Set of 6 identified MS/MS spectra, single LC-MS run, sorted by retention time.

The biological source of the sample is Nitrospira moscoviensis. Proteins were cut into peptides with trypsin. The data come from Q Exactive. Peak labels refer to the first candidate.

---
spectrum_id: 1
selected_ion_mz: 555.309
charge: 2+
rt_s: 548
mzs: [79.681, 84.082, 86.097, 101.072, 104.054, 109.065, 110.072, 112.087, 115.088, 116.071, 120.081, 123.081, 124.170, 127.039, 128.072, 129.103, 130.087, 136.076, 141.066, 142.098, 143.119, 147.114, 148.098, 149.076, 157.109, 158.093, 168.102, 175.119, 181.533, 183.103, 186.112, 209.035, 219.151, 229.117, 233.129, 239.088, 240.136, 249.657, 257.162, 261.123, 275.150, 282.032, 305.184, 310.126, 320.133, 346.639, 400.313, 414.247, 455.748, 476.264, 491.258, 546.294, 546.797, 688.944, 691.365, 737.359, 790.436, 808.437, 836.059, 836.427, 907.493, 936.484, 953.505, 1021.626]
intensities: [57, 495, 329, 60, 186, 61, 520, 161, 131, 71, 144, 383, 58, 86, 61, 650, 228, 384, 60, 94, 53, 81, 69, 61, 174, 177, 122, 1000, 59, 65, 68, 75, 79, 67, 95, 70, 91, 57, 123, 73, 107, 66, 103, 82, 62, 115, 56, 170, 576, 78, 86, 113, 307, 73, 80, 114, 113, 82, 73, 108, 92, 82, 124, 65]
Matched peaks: 175.12 is y1 +R; 790.44 is y8; 953.51 is y9 +Y; 476.26 is b4; 737.36 is b7 +SSS; 836.43 is b8 +V; 157.11 is y1-H2O; 158.09 is y1-NH3; 257.16 is y2-NH3; 936.48 is y9-NH3; 808.44 is a8; 546.80 is p-NH3^2; 112.09 is Imm-R-NH3; 136.08 is Imm-Y
Sequence: RYVGSSSVVR
ID confidence: confident, 99%
Bonds covered: 6 of 9
From protein: Protein TolB (tolB, A0A0K2GGW8)
Organism: Nitrospira moscoviensis

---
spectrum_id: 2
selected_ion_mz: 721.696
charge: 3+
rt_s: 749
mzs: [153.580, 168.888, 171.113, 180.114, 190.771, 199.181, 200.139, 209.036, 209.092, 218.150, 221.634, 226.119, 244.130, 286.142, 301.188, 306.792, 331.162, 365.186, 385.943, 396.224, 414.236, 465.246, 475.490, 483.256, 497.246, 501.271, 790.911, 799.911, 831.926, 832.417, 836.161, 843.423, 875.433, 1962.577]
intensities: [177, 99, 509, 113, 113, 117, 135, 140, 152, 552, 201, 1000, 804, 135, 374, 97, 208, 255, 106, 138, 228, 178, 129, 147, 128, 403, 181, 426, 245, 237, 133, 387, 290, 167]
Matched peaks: 218.15 is y2 +AK; 365.19 is y3 +M[+15.9949]; 831.93 is y17^2; 875.43 is y18^2 +S; 171.11 is b2 +GL; 286.14 is b3 +D; 414.24 is b4 +K; 501.27 is b5 +S; 843.42 is b18^2; 200.14 is y2-H2O; 301.19 is y3-CH4SO; 799.91 is y17-CH4SO^2; 396.22 is b4-H2O; 483.26 is b5-H2O; 331.16 is int(DKS)
Sequence: GLDKSPSEERVGAGSGGTLM[+15.9949]AK
ID confidence: fairly confident, 90%
Bonds covered: 7 of 21
From protein: Peptidoglycan-associated protein (pal, A0A0K2GHI3)
Organism: Nitrospira moscoviensis

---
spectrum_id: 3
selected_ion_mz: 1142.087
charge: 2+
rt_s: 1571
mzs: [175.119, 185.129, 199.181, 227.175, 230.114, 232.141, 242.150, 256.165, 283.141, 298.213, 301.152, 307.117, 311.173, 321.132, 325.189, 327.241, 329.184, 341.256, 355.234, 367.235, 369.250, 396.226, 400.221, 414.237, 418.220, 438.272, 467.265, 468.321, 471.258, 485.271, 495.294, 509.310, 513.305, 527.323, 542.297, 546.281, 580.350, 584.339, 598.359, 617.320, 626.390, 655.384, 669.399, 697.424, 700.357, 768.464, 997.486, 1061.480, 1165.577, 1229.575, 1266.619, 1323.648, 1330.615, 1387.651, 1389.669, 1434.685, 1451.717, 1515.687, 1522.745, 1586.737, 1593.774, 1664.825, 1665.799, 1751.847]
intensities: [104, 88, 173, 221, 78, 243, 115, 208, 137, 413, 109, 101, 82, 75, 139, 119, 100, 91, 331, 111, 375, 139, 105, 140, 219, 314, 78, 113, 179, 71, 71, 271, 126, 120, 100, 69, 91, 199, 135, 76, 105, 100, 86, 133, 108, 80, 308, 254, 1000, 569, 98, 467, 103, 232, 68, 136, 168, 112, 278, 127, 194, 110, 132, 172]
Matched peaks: 175.12 is y1 +R; 232.14 is y2 +G; 418.22 is y3 +W; 546.28 is y4 +Q; 617.32 is y5 +A; 1061.48 is y9; 1229.58 is y11 +PA; 1330.62 is y12 +T; 1387.65 is y13 +G; 1515.69 is y14 +Q; 1586.74 is y15 +A; 227.18 is b2 +II; 298.21 is b3 +A; 369.25 is b4 +A; 468.32 is b5 +V; 626.39 is b7 +SA; 697.42 is b8 +A; 768.46 is b9 +A; 700.36 is y6-CH4SO; 997.49 is y9-CH4SO; 1165.58 is y11-CH4SO; 1266.62 is y12-CH4SO; 1323.65 is y13-CH4SO; 1522.75 is y15-CH4SO; 1593.77 is y16-CH4SO; 1664.83 is y17-CH4SO; 1751.85 is y18-CH4SO; 199.18 is a2; 341.26 is a4; 230.11 is int(SAA); 242.15 is int(AAV); 256.17 is int(IAA); 301.15 is int(SAAA); 329.18 is int(AAVS); 355.23 is int(IAAV)
Sequence: IIAAVSAAAQGTPAPAEM[+15.9949]AQWGR
ID confidence: confident, 99%
Bonds covered: 16 of 22
From protein: Urate oxidase N-terminal domain-containing protein (NITMOv2_4065, A0A0K2GHX6)
Organism: Nitrospira moscoviensis

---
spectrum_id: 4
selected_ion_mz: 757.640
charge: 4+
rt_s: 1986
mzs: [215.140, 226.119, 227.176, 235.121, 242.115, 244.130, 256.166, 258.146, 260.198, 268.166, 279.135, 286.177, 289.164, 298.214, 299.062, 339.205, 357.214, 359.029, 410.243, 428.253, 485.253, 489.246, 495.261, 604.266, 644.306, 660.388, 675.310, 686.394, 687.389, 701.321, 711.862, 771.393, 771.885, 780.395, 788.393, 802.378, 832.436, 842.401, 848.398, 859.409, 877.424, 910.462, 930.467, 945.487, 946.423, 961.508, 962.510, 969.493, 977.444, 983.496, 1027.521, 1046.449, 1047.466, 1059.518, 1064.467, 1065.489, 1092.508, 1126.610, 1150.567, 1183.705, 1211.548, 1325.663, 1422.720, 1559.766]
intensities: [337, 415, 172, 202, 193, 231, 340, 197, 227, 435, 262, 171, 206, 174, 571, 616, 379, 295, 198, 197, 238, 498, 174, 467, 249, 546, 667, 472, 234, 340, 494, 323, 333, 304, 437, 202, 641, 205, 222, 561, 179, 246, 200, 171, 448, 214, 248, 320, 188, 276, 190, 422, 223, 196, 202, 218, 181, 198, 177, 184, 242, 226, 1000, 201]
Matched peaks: 660.39 is y6; 832.44 is y8 +GD; 969.49 is y9 +H; 485.25 is y9^2; 1325.66 is y13; 1422.72 is y14 +P; 711.86 is y14^2; 1559.77 is y15 +H; 780.40 is y15^2; 910.46 is y17^2 +FL; 1027.52 is y19^2 +SF; 256.17 is b3 +IAA; 357.21 is b4 +T; 771.39 is y15-H2O^2; 771.89 is y15-NH3^2; 339.21 is b4-H2O; 226.12 is int(AAT-H2O); 244.13 is int(AAT); 268.17 is int(ATL-H2O); 286.18 is int(ATL); 495.26 is int(SFFL)
Sequence: IAATLASTGTSSFFLHPAEGVHGDLGMLAR
ID confidence: fairly confident, 90%
Bonds covered: 10 of 29
From protein: D-arabinose 5-phosphate isomerase (kdsD, A0A0K2GFH1)
Organism: Nitrospira moscoviensis

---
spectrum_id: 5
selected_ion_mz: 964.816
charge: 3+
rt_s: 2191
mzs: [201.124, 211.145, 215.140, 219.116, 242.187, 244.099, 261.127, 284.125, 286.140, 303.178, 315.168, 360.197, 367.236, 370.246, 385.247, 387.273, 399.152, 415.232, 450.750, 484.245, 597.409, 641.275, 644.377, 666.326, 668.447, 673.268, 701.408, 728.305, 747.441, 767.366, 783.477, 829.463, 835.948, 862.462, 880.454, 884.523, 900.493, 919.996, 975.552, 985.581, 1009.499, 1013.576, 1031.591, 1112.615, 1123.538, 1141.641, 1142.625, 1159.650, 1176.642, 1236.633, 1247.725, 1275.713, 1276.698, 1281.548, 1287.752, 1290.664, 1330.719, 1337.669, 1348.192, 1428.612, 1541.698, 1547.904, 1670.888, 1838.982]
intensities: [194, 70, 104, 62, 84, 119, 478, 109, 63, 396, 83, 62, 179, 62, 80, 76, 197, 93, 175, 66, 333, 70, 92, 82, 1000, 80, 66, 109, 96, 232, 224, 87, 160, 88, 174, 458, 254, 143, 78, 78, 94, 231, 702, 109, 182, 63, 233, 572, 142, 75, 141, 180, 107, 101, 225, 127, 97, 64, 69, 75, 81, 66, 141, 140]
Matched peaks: 387.27 is y3 +LVR; 597.41 is y5 +PI; 668.45 is y6 +A; 783.48 is y7 +D; 884.52 is y8 +T; 1031.59 is y9 +F; 1159.65 is y10 +Q; 1287.75 is y11 +K; 644.38 is y11^2; 1547.90 is y13 +FL; 261.13 is b2 +IM[+15.9949]; 360.20 is b3 +V; 370.25 is y3-NH3; 1013.58 is y9-H2O; 1141.64 is y10-H2O; 1142.63 is y10-NH3; 1281.55 is b11-CH4SO; 1428.61 is b12-CH4SO; 1541.70 is b13-CH4SO; 211.15 is int(PI); 242.19 is int(LK); 284.13 is int(DAP)
Sequence: IM[+15.9949]VDENM[+15.9949]HDIDFLKQFTDAPILVR
ID confidence: fairly confident, 90%
Bonds covered: 11 of 23
From protein: Putative Nitrite oxidoreductase, alpha subunit (NITMOv2_4538, A0A0K2GJY5)
Organism: Nitrospira moscoviensis

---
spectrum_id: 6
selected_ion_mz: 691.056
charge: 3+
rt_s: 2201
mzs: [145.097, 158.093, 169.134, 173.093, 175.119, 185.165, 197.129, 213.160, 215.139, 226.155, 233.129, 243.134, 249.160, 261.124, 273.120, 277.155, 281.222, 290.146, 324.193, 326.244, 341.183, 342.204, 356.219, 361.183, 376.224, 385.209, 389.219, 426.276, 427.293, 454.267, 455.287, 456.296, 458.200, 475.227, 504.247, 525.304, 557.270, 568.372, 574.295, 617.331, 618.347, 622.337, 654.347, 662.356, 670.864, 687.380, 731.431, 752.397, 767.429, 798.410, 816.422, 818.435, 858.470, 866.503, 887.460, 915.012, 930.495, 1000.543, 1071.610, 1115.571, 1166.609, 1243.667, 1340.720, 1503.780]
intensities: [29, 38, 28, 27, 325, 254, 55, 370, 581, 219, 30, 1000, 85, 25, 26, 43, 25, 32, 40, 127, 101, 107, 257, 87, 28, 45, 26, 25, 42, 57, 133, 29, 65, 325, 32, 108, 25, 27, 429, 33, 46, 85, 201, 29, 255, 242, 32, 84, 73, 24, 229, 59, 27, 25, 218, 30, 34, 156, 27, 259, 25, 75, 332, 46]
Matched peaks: 175.12 is y1 +R; 290.15 is y2 +D; 361.18 is y3 +A; 475.23 is y4 +N; 574.30 is y5 +V; 687.38 is y6 +I; 816.42 is y7 +E; 887.46 is y8 +A; 1000.54 is y9 +L; 1115.57 is y10 +D; 1243.67 is y11 +K; 622.34 is y11^2; 1340.72 is y12 +P; 670.86 is y12^2; 1503.78 is y13 +Y; 752.40 is y13^2; 858.47 is y15^2 +VL; 915.01 is y16^2 +I; 243.13 is b2 +IE; 356.22 is b3 +I; 455.29 is b4 +V; 568.37 is b5 +L; 731.43 is b6 +Y; 1071.61 is b9 +PKD; 158.09 is y1-NH3; 273.12 is y2-NH3; 458.20 is y4-NH3; 557.27 is y5-NH3; 798.41 is y7-H2O; 662.36 is y12-NH3^2; 215.14 is a2; 427.29 is a4; 185.17 is int(IV-CO); 213.16 is int(IV); 226.16 is int(PK); 233.13 is int(YP-CO); 249.16 is int(LY-CO); 261.12 is int(YP); 277.16 is int(LY); 324.19 is int(EIV-H2O); 326.24 is int(IVL); 341.18 is int(PKD); 342.20 is int(EIV); 376.22 is int(VLY); 389.22 is int(YPK); 454.27 is int(PKDL); 504.25 is int(YPKD); 525.30 is int(PKDLA); 654.35 is int(PKDLAE)
Sequence: IEIVLYPKDLAEIVNADR
ID confidence: confident, 99%
Bonds covered: 16 of 17
From protein: OmpA-like domain-containing protein (NITMOv2_2507, A0A0K2GD97)
Organism: Nitrospira moscoviensis